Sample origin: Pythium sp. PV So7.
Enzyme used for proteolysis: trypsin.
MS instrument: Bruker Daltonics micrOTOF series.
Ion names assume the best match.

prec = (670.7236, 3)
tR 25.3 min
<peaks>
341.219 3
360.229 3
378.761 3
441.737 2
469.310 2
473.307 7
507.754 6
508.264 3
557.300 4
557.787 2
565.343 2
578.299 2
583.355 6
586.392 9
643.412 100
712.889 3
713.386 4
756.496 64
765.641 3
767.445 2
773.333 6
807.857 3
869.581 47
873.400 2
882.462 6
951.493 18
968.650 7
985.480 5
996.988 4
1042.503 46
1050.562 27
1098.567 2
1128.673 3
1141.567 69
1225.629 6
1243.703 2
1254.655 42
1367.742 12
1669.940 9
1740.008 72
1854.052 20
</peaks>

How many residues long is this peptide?
Residues: 18.

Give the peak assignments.
y3 (360.229), y4 (473.307), y9 (968.650), y10 (1128.673), y11 (1243.703), y15 (1669.940), y17 (1854.052), b3 (341.219), b4 (469.310), b5 (583.355), b7 (767.445), b8 (882.462), b8(2+) (441.737), b9 (1042.503), b10(2+) (578.299), b5-H2O (565.343)

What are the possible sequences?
{"(cam)-VLAKNPSDC(cam)LLLGVLNVK": 0.90}